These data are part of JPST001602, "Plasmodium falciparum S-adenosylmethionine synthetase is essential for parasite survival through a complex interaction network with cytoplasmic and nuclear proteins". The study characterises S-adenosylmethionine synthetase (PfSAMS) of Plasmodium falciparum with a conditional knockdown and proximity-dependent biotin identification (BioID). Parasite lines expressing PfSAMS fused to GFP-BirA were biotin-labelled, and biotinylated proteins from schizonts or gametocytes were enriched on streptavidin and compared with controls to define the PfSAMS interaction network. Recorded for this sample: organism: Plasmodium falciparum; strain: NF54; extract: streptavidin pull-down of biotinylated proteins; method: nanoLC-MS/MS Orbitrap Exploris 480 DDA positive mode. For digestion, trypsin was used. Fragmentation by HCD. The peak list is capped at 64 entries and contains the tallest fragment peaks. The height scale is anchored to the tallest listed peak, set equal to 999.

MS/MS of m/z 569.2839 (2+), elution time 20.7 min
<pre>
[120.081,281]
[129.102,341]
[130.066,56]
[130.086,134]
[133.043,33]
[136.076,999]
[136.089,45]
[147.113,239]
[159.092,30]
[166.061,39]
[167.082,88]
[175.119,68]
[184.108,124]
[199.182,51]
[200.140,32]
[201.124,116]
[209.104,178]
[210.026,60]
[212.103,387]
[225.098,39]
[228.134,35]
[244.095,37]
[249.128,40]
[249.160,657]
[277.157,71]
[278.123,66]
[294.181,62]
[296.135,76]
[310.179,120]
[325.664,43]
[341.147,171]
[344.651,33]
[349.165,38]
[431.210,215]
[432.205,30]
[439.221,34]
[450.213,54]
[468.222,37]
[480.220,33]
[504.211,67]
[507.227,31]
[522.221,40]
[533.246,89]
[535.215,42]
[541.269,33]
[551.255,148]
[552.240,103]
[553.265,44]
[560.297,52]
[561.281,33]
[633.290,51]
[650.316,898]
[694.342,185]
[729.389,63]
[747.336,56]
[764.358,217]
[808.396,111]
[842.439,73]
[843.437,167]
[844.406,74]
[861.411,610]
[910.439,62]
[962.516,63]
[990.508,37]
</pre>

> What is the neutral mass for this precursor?
By the relation M = (m/z − 1.00728) × 2, M is 1136.553 Da.

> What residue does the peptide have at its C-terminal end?
K = lysine.

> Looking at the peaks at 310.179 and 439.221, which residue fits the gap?
The residue mass of glutamate (E) is 129.043, which matches the gap of 129.042.

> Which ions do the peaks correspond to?
y1 at 147.113, y2 at 310.179, y3 at 439.221, y4 at 553.265, y5 at 650.316, y5++ at 325.664, y6 at 764.358, y7 at 861.411, y7++ at 431.210, b2 at 277.157, y1-H2O at 129.102, y1-NH3 at 130.086, y5-NH3 at 633.290, y6-NH3 at 747.336, a2 at 249.160, int. PN-CO at 184.108, int. PN at 212.103, int. NE at 244.095, int. PNE at 341.147, int. PNEY at 504.211, int. PNPNE at 552.240, Imm-Y at 136.076

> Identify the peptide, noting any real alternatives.
- LYPNPNEYK, probability 99%

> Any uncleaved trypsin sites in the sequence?
No missed cleavages.

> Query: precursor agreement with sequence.
m/z calculated: 569.2824. Resulting error: +2.7 ppm.